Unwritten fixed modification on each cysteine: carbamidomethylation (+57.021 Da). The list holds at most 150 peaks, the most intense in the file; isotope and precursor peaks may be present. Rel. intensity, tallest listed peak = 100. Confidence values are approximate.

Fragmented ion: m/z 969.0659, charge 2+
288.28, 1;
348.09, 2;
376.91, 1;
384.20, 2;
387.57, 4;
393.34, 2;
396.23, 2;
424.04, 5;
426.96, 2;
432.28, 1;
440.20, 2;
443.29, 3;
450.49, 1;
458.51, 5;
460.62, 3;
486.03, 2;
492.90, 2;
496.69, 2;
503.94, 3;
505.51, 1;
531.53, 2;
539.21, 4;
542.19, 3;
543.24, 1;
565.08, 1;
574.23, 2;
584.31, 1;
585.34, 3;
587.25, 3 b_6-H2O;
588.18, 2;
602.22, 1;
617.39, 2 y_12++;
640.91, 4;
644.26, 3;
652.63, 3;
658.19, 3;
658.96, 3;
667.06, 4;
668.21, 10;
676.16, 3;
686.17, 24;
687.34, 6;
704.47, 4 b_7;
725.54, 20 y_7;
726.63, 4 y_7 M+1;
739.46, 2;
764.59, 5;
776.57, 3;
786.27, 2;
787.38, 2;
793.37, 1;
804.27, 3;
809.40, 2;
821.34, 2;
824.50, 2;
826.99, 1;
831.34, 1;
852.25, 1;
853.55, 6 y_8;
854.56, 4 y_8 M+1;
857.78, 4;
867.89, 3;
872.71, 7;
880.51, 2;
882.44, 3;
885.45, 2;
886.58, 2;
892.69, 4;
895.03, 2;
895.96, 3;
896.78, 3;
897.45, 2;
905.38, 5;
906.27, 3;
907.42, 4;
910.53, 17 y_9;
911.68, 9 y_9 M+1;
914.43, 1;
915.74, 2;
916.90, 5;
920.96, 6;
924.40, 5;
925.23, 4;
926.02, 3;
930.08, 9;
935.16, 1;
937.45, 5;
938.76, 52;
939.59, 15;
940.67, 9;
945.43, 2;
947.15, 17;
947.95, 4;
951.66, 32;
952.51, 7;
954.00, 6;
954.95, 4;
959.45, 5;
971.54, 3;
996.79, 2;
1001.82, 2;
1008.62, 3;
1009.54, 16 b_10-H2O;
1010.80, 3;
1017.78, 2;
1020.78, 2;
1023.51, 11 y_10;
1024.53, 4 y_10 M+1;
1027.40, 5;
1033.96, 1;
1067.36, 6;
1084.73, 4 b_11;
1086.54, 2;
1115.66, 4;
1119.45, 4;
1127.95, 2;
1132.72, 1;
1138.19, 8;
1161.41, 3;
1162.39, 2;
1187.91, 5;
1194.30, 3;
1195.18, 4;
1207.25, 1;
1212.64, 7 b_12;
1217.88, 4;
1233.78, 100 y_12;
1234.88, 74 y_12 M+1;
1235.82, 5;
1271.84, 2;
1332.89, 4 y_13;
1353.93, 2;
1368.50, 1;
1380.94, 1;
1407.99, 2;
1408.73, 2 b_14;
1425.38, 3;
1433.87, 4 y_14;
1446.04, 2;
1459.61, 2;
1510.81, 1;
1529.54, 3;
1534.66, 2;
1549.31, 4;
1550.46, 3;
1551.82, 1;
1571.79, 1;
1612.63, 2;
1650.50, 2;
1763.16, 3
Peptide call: AGLFN(+0.98)TVPIIGQPVAAVLR
Match confidence: 95%
PTMs: deamidation on N5 | Calculated monoisotopic mass: 1936.1146 Da | Share of listed intensity explained: 36% | Bonds covered: 8 of 18 | Measured neutral mass: 1936.117 Da

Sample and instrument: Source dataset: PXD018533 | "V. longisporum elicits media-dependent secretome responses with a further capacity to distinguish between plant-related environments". Sample source (organism): Verticillium longisporum. Sample conditions: strain: Vl43; material: culture supernatant (exoproteome); medium: simulated xylem medium; time: 4 days in test medium after 4 days pre-culture. Peptides were generated by digestion with trypsin. The fragmentation method was CID, and the measurements were made on LTQ Orbitrap Velos. Fragment tolerance: 0.5 m/z.